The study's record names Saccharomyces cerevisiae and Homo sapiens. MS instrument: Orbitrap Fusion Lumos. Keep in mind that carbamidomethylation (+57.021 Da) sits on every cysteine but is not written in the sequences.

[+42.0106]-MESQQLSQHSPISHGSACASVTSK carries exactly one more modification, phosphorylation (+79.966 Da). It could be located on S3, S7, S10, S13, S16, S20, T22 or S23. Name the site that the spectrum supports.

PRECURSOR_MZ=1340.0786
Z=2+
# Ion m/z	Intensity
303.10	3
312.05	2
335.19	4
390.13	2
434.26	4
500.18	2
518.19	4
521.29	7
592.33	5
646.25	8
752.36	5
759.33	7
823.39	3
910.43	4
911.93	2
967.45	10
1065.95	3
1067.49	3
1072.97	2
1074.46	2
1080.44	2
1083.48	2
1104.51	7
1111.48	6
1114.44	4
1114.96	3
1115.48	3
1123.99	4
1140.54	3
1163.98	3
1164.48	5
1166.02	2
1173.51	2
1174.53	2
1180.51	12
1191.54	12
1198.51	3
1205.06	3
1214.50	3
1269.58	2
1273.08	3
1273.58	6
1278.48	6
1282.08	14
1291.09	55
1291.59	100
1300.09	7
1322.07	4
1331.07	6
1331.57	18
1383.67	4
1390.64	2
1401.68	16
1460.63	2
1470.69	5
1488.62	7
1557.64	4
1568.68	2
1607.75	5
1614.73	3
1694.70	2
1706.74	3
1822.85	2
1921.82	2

The modified site is S10, giving [+42.0106]-MESQQLSQHS[+79.9663]PISHGSACASVTSK. Modification at S10 explains b_9 at 1111.48 and y_15 at 1568.68; modification at S7 does not. The evidence from y_12 at 1191.54, y_14 at 1401.68 and b_12 at 1488.62 fits S10 and not S13. Looking at y_10 at 967.45, y_12 at 1191.54 and y_14 at 1401.68, the match is with S10, not with S16.

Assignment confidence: very strong
Fragment annotation: 1291.59 (p-H3PO4 2+ isotope), 1291.09 (p-H3PO4 2+), 1331.57 (p-NH3 2+), 1401.68 (y_14), 1180.51 (b_10-H3PO4), 1191.54 (y_12), 967.45 (y_10), 646.25 (b_5), 1104.51 (y_11), 521.29 (y_5), 759.33 (b_6), 1488.62 (b_12), 1278.48 (b_10), 1111.48 (b_9), 1331.07 (p-H2O 2+), 1164.48 (b_21-NH3 2+), 752.36 (y_7), 592.33 (y_6), 1607.75 (y_16-H3PO4), 1470.69 (y_15-H3PO4), 518.19 (b_4), 335.19 (y_3), 1383.67 (y_14-H2O), 1114.44 (b_20-H2O 2+), 910.43 (y_9), 1123.99 (b_21-H3PO4 2+), 434.26 (y_4), 1557.64 (b_13-H2O), 1114.96 (b_20-H2O 2+ isotope), 1214.50 (b_22-H2O 2+), 1163.98 (b_21-H2O 2+), 1115.48 (b_20-H2O 2+ 2nd isotope), 823.39 (y_8), 1614.73 (b_14-H3PO4), 303.10 (b_2), 1568.68 (y_15), 1822.85 (y_18-H3PO4), 390.13 (b_3), 1072.97 (y_20-NH3 2+), 1390.64 (b_12-H3PO4), 911.93 (y_18-H3PO4 2+), 1074.46 (b_20-H3PO4 2+), 1460.63 (a_12), 1083.48 (a_9), 1694.70 (b_14-H2O), 500.18 (b_4-H2O)